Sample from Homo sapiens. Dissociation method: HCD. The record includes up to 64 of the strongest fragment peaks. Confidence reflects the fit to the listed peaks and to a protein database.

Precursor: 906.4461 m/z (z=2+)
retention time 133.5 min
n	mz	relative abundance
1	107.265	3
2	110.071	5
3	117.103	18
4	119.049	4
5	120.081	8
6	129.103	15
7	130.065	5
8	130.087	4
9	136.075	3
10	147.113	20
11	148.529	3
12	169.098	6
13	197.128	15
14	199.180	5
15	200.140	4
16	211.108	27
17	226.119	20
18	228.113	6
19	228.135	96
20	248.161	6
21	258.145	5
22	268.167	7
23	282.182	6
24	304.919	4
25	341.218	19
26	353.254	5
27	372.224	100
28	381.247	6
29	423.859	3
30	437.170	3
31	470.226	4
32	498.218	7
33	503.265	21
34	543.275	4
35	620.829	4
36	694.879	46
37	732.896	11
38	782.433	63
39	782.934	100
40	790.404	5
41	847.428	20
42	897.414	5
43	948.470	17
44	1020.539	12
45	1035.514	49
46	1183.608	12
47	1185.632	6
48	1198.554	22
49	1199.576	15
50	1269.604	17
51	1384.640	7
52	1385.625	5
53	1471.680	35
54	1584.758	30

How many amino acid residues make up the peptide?
Number of residues: 17.

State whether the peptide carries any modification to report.
No, none.

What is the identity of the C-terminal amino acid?
K = lysine.

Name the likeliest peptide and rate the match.
VQLSDAYSTGSSLMPQK
Assignment confidence: secure, 99%

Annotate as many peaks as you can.
129.103 = y1-H2O+, 130.087 = y1-NH3+, 136.075 = imm. Y, 147.113 = y1+, 200.140 = a2+, 211.108 = b2-NH3+, 226.119 = int. PQ, 228.135 = b2+, 258.145 = y2-NH3+, 341.218 = b3+, 372.224 = y3+, 437.170 = int. SDAY, 503.265 = y4+, 543.275 = b5+, 790.404 = y7+, 847.428 = y8+, 948.470 = y9+, 1035.514 = y10+, 1269.604 = y12+, 1384.640 = y13+, 1471.680 = y14+, 1584.758 = y15+

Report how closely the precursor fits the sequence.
+0.3 ppm, based on a calculated m/z of 906.4458.

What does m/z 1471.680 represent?
The identity of the m/z 1471.680 peak is y14+: the last 14 residues (SDAYSTGSSLMPQK), charge 1+.